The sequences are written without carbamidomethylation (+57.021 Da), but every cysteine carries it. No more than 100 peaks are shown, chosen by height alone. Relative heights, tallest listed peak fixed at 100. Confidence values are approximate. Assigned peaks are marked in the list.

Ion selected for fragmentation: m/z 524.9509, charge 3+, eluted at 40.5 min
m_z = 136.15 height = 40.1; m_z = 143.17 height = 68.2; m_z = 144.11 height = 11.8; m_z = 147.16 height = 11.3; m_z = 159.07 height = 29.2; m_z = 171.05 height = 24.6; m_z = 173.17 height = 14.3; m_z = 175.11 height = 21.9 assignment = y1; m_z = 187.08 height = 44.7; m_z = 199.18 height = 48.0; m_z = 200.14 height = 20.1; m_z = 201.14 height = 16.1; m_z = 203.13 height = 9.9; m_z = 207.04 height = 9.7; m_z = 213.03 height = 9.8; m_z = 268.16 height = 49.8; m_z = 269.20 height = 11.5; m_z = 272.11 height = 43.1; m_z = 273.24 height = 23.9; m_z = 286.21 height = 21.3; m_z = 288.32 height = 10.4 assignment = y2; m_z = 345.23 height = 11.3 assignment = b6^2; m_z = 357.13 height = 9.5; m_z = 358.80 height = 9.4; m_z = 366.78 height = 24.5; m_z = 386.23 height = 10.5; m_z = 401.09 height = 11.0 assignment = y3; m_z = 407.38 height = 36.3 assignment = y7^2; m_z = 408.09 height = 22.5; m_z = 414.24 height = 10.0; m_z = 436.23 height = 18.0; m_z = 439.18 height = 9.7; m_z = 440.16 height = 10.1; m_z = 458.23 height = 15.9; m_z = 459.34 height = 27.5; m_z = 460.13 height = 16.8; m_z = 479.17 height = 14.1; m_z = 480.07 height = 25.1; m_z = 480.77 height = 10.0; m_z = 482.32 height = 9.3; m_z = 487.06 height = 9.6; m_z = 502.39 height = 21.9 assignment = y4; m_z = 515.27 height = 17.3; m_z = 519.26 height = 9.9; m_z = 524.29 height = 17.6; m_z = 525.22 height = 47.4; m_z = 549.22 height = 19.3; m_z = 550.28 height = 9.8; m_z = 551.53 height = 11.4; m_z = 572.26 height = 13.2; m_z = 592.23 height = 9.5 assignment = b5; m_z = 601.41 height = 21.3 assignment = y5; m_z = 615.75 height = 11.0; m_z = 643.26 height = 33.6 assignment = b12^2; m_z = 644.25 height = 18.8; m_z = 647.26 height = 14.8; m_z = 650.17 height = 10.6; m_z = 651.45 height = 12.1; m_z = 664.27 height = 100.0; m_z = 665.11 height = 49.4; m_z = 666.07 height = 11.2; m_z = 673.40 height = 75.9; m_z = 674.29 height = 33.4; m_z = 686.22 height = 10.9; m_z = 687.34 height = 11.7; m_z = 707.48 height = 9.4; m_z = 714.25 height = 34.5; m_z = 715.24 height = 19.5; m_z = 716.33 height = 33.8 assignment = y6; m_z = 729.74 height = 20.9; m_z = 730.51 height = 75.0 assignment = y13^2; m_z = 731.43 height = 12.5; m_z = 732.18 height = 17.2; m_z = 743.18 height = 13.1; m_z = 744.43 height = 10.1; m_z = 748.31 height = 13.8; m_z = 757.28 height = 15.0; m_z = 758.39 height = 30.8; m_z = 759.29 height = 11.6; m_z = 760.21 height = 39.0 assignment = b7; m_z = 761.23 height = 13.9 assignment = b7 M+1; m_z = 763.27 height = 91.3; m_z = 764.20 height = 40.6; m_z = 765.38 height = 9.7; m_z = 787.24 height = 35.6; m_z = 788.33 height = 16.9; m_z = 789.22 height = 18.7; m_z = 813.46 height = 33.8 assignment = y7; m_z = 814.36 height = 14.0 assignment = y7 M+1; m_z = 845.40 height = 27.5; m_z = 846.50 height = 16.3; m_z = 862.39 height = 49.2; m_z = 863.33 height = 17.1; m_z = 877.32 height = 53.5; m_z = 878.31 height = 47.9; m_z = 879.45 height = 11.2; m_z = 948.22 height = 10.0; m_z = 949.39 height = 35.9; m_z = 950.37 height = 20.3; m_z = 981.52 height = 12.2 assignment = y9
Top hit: IPDHEPAPDVTILR
Estimated probability: 99%
Modified residues: none | Elemental formula: C70H113N19O22 | Theoretical neutral mass: 1571.8308 Da | Error: +0.1 ppm | Cleavages seen: 10 of 13 | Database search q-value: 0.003

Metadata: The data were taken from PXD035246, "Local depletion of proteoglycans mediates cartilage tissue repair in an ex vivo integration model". This one is from Sus scrofa domesticus. Explants homogenized in Tris with inhibitors, reduced with DTT, alkylated with iodoacetamide, GuHCl resuspension, trypsin digestion, C18 SPE; nanoLC on 50 cm EASY-Spray C18, 60 min gradient, Orbitrap Fusion Lumos DDA with CID ion-trap MS2. Sample details: material: articular cartilage explant; medium: SILAC DMEM with 10% dialyzed FBS, heavy arginine and lysine. The enzyme used for digestion was trypsin. Fragmentation: HCD; instrument: Orbitrap Fusion Lumos. MS2 resolution: low (0.5 m/z tolerance).